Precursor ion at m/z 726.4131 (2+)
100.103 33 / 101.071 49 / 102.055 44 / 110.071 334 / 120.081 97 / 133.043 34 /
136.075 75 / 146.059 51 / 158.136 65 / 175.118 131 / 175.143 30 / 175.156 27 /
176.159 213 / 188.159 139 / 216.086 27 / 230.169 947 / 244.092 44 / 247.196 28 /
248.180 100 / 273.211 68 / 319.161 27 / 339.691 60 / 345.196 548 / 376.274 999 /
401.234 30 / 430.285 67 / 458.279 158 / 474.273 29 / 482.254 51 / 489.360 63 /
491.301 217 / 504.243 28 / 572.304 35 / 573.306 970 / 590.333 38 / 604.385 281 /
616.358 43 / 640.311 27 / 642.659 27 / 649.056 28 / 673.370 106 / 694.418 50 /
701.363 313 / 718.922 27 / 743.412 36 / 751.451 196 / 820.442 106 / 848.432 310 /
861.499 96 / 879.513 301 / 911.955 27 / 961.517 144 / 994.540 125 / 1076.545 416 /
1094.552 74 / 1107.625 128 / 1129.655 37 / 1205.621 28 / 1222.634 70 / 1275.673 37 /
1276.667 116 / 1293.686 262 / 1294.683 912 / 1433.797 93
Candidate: [TMT6plex]-DLDQFIDK[TMT6plex] (99%)
Modified residues: a TMT 6/10/11-plex tag on the N-terminus and a TMT 6/10/11-plex tag on K8
Chemical formula: C60[13C]8H108N12[15N]2O20
Intensity explained: 65%
Bond coverage: 7 of 7
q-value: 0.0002
Order taken from the database: none
Fragment assignments:
  376.274 y1
  573.306 b3
  230.169 tag ion
  345.196 b1
  1076.545 b7
  701.363 b4
  848.432 b5
  879.513 y5
  604.385 y3
  491.301 y2
  751.451 y4
  458.279 b2
  961.517 b6
  1107.625 y7
  994.540 y6
  673.370 a4
  820.442 a5
  120.081 Imm-F
  861.499 y5-H2O
  430.285 a2
  101.071 Imm-Q
  244.092 internal-DQ
  474.273 y2-NH3
  504.243 internal-LDQF

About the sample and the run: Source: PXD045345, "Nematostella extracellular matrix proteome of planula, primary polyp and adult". The sample originates from Nematostella vectensis. The sample: material: decellularized mesoglea (extracellular matrix). The protease here was trypsin. The data come from Q Exactive.